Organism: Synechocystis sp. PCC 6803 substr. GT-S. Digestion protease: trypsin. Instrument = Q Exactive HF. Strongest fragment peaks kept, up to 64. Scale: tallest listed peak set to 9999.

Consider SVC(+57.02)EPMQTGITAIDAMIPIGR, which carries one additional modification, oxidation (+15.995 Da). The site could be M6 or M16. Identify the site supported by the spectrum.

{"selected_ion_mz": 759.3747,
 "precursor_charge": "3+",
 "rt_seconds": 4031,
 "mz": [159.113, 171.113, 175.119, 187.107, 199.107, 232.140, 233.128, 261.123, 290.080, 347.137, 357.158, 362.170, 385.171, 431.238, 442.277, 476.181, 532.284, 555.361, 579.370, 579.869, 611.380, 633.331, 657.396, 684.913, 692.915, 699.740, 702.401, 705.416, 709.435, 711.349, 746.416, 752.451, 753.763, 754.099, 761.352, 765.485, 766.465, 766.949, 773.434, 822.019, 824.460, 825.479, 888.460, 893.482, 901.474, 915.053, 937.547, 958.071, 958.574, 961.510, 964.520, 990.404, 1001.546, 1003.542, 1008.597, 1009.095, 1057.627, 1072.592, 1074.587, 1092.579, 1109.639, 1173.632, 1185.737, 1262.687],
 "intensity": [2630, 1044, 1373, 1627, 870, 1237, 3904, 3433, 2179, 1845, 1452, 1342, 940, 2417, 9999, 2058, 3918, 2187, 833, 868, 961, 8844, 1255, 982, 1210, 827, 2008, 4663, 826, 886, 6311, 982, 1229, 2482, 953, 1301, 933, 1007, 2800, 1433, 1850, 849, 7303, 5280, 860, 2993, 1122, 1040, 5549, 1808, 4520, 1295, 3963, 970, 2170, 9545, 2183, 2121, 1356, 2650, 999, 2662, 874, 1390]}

Fits M16, not M6: y_7 at 773.434, y_8 at 888.460 and y_9 at 1001.546. It is on M16, making the peptide SVC(+57.02)EPMQTGITAIDAM(+15.99)IPIGR.

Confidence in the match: 0.99
Assignments: 175.119 [y_1]; 232.140 [y_2]; 442.277 [y_4]; 555.361 [y_5]; 702.401 [y_6]; 773.434 [y_7]; 888.460 [y_8]; 1001.546 [y_9]; 1072.592 [y_10]; 1173.632 [y_11]; 187.107 [b_2]; 347.137 [b_3]; 476.181 [b_4]; 990.404 [b_9]; 709.435 [y_7-CH4SO]; 824.460 [y_8-CH4SO]; 937.547 [y_9-CH4SO]; 1109.639 [y_11-CH4SO]; 159.113 [a_2]; 357.158 [internal-PMQ]